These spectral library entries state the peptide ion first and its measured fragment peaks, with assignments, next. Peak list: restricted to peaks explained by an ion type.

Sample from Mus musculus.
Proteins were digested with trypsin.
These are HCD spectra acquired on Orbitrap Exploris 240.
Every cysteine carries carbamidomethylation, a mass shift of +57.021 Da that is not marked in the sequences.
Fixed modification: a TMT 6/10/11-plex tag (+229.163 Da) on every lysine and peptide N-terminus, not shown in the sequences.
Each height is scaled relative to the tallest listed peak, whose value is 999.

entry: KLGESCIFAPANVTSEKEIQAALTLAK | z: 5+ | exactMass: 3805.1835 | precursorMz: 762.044
mz | Abund | assignment
120.0806 | 133 | imm F
141.1019 | 40 | int. AP-CO
169.0970 | 53 | int. AP
187.1438 | 81 | int. LT-CO
197.1282 | 37 | int. LT-H2O
215.1388 | 67 | int. LT
230.1697 | 121 | intact tag
283.1398 | 190 | int. PAN
376.2754 | 334 | y1
447.3126 | 746 | y2
487.3077 | 49 | b5++
560.3965 | 335 | y3
567.3229 | 216 | b6++
623.8648 | 385 | b7++
661.4441 | 352 | y4
697.3987 | 559 | b8++
703.3825 | 64 | int. SEKE
732.9169 | 999 | b9++
774.5281 | 106 | y5
816.9615 | 164 | b11++
845.5663 | 44 | y6
873.9839 | 249 | b12++
883.8220 | 102 | b18+++
921.5076 | 41 | b19+++
921.8503 | 75 | b19+++ 13C
923.5170 | 83 | b13++
930.5632 | 34 | y13++
981.0877 | 45 | y14++
1116.6099 | 49 | b6-NH3
1393.7893 | 48 | b8
1464.8290 | 121 | b9
Certainty: 99%

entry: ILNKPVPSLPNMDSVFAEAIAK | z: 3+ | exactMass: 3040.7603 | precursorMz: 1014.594
mz | Abund | assignment
120.0806 | 92 | imm F
212.1027 | 203 | int. PN
230.1698 | 593 | intact tag
315.2590 | 116 | a1
343.1431 | 78 | int. PNM
343.2539 | 211 | b1
376.2752 | 435 | y1
419.1924 | 60 | int. FAEA
447.3123 | 713 | y2
456.3381 | 125 | b2
458.1700 | 232 | int. PNMD
464.3226 | 295 | b4++
545.2018 | 108 | int. PNMDS
560.3963 | 418 | y3
562.3831 | 999 | b6++
570.3797 | 110 | b3
631.4335 | 518 | y4
645.4200 | 160 | b8-H2O++
654.4255 | 823 | b8++
701.9615 | 162 | b9-H2O++
710.9672 | 636 | b9++
742.4664 | 61 | y5-H2O
760.4756 | 456 | y5
816.5153 | 266 | b11++
831.5125 | 629 | y6
882.0377 | 67 | b12++
899.6434 | 120 | a4
927.6383 | 412 | b4
931.0370 | 48 | b13-NH3++
939.5491 | 344 | b13++
974.0590 | 153 | b14-H2O++
978.5812 | 658 | y7
983.0643 | 339 | b14++
1023.5941 | 100 | b15-H2O++
1024.6925 | 66 | b5
1032.5989 | 120 | b15++
1077.6486 | 122 | y8
1095.7648 | 210 | a6
1106.1317 | 82 | b16++
1123.7596 | 510 | b6
1164.6815 | 239 | y9
1279.7086 | 147 | y10
1279.8496 | 62 | a8
1307.8445 | 178 | b8
1392.9341 | 152 | a9
1410.7548 | 51 | y11
1420.9292 | 333 | b9
1524.7921 | 57 | y12
1621.8461 | 254 | y13
1919.0182 | 55 | y16
Certainty: 99%

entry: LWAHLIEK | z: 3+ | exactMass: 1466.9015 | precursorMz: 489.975
mz | Abund | assignment
110.0711 | 999 | imm H
159.0913 | 17 | imm W
181.1080 | 13 | int. AH-CO
209.1031 | 11 | int. AH
223.1551 | 22 | int. HL-CO
230.1697 | 205 | intact tag
251.1502 | 22 | int. HL
315.2589 | 33 | a1
343.2537 | 120 | b1
369.2178 | 237 | b4++
376.2752 | 240 | y1
425.7600 | 29 | b5++
434.7747 | 15 | y5++
487.3077 | 52 | y2-H2O
501.3369 | 29 | a2
505.3176 | 370 | y2
529.3325 | 250 | b2
572.3749 | 75 | a3
600.3696 | 769 | b3
618.4014 | 388 | y3
709.4337 | 65 | a4
731.4852 | 163 | y4
737.4281 | 142 | b4
850.5129 | 12 | b5
868.5425 | 12 | y5
Certainty: 99%

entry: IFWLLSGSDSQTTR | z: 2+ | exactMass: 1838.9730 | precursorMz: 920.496
mz | Abund | assignment
112.0865 | 30 | imm R-NH3
120.0804 | 142 | imm F
158.0919 | 71 | y1-NH3
159.0912 | 108 | imm W
175.1185 | 280 | y1
230.1695 | 999 | intact tag
259.1387 | 45 | y2-NH3
276.1656 | 61 | y2
315.2585 | 433 | a1
334.1541 | 72 | int. FW
343.2533 | 568 | b1
347.1187 | 30 | int. SGSD
360.1870 | 41 | y3-NH3
377.2127 | 35 | y3
447.2382 | 45 | int. FWL
462.3268 | 97 | a2
490.3212 | 550 | b2
505.2711 | 41 | y4
574.2950 | 34 | y5-H2O
592.3033 | 637 | y5
648.4056 | 129 | a3
676.3998 | 390 | b3
707.3311 | 28 | y6
761.4915 | 49 | a4
789.4835 | 359 | b4
851.3815 | 110 | y8
902.5670 | 188 | b5
938.4145 | 263 | y9
989.6013 | 62 | b6
1033.4900 | 27 | y10-H2O
1051.4980 | 277 | y10
1164.5826 | 217 | y11
1248.6796 | 92 | b9
1350.6613 | 177 | y12
1479.7257 | 28 | y13-H2O
1480.7188 | 30 | y13-H2O 13C
1497.7290 | 298 | y13
1498.7328 | 313 | y13 13C
Certainty: 99%